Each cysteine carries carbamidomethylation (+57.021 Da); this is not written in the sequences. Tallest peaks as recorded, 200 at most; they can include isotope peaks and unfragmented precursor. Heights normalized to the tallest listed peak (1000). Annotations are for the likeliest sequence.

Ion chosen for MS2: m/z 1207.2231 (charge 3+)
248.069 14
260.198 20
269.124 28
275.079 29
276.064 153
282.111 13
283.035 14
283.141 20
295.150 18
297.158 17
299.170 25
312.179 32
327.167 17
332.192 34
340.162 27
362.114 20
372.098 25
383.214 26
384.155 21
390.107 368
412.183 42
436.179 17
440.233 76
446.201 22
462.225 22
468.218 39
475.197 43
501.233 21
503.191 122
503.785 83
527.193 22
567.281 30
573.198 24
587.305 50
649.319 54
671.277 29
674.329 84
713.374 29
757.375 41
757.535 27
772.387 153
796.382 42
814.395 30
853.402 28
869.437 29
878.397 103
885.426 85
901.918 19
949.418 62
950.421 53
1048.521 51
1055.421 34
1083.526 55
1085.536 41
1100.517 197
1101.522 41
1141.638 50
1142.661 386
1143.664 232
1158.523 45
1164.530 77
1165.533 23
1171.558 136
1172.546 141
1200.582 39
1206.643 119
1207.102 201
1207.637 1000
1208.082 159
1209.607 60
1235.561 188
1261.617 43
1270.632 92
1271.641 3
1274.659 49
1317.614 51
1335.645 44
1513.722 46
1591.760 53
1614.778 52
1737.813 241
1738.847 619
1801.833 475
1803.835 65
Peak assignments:
248.07: a2
276.06: b2
295.15: y2-NH3
299.17: int GLQ
312.18: y2
340.16: int PQN
362.11: a3
372.10: b3-H2O
383.21: y3
390.11: b3
440.23: y4
468.22: int PQNQ
475.20: a4
503.19: b4
573.20: b5-NH3
587.31: y5
674.33: y6
757.38: y7-CH4SO
814.40: y8-CH4SO
878.40: y8
885.43: y9-CH4SO
949.42: y9
950.42: y9+i
1100.52: y11-CH4SO
1101.52: y11-CH4SO+i
1164.53: y11
1165.53: y11+i
1171.56: y22-H2O(2+)
1200.58: y23-NH3(2+)
1235.56: y12
1270.63: y13-CH4SO
1271.64: y13-CH4SO+i
1317.61: y13-NH3
1801.83: y17
Interpretation: CDNLSADGASVIGLQM(+15.99)GLPQNQVASQAGM(+15.99)SFGAHR
How sure: 0.90
Modifications: oxidation on M16 and oxidation on M29; Formula: C148H239N47O53S3; Backbone bonds with an ion: 13 of 34; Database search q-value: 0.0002; Protein: Calponin (A0A3Q0KL35); Protein's organism: Schistosoma mansoni; Precursor neutral mass: 3618.647 Da

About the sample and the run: Organism of origin: Schistosoma mansoni. Recorded for this sample: material: male head; time: adult, 45 days after mouse infection; sex: male. Protease for the digest: trypsin.